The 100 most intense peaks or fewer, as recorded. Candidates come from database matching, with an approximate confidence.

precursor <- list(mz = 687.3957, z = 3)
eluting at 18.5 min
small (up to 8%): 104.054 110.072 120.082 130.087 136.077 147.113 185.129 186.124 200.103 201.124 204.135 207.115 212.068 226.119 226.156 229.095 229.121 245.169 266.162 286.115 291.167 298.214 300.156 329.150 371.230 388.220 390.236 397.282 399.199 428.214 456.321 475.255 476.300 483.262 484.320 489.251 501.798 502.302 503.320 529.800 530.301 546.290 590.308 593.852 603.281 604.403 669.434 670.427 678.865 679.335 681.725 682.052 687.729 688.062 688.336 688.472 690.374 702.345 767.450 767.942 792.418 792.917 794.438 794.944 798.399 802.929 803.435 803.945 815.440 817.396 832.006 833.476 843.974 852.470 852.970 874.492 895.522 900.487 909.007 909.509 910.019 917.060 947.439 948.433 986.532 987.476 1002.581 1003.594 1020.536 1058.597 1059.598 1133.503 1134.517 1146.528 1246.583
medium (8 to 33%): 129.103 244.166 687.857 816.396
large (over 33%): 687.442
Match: NNGIKPIHKPQYVDVLPK (99%)
Monoisotopic mass: 2059.1578 Da
Precursor error: +3.6 ppm
Intensity explained: 26%
Backbone bonds with an ion: 12 of 17
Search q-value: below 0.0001
Source protein: RNase L inhibitor (MMP0382, Q6M089)
Species: Methanococcus maripaludis
Neutral mass: 2059.165 Da
Stretches of unproven order: P6-H8, P10-Q11, V13-D14
Fragment matches:
147.113,y1
244.166,y2
456.321,y4
670.427,y6
833.476,y7
1058.597,y9
529.800,y9++
593.852,y10++
767.450,y13++
229.095,b2
286.115,b3
399.199,b4
874.492,b8
1002.581,b9
501.798,b9++
802.929,b14++
852.470,b15++
909.007,b16++
129.103,y1-H2O
130.087,y1-NH3
226.156,y2-H2O
212.068,b2-NH3
900.487,b16-NH3++
681.725,precursor-NH3+++
476.300,int KPIH
603.281,int PQYVD
702.345,int PQYVDV
110.072,imm(H)
136.077,imm(Y)
245.169,y2 iso1
502.302,b9++ iso1
530.301,y9++ iso1
803.435,b14++ iso1
852.970,b15++ iso1
909.509,b16++ iso1
910.019,b16++ iso2
1059.598,y9 iso1

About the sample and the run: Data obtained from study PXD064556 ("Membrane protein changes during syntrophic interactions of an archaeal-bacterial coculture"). Species listed for the study: Nitratidesulfovibrio vulgaris str. Hildenborough and Methanococcus maripaludis S2. Recorded for this sample: treatment: monoculture; material: whole cells; medium: CCMA medium, anaerobic, 37 °C; time: stationary phase. The protein sample was treated with trypsin for digestion. Spectra were recorded on Orbitrap Exploris 480 using HCD fragmentation.